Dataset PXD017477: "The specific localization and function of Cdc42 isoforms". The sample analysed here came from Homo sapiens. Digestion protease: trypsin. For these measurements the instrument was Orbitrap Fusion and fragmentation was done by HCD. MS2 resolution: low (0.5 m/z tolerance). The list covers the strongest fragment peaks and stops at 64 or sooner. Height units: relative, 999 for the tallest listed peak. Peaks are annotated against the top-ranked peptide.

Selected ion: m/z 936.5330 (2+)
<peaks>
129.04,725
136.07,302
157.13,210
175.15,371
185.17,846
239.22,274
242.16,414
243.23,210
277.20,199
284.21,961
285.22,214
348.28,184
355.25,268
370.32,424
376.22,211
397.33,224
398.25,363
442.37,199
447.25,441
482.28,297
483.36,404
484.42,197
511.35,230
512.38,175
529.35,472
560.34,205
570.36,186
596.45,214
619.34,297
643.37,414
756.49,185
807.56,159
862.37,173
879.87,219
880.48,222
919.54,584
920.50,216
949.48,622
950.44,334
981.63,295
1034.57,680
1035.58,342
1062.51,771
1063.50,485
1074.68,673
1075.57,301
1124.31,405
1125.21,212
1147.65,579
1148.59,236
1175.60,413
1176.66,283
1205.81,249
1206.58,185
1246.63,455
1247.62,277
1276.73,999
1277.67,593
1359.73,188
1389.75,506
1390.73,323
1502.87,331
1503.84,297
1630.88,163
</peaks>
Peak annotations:
imm Y 136.07
y1-18 157.13
y1 175.15
b2 242.16
b3 370.32
b4 483.36
y5-18 511.35
y5 529.35
b5 596.45
y6 643.37
y7 756.49
y15^2+ 880.48
y8 919.54
y8 isotope 920.50
y9 1034.57
y9 isotope 1035.58
y10 1147.65
y10 isotope 1148.59
y11 1276.73
y11 isotope 1277.67
y12 1389.75
y12 isotope 1390.73
y13 1502.87
y13 isotope 1503.84
y14 1630.88
Interpretation: IKQLIELDYLNPGSIR
Certainty: very high
Mods: none
Calculated mass: 1871.0516 Da
Precursor mass error: -0.1 ppm
Bond coverage: 12 of 15
Residues whose order the peaks leave open: P12-I15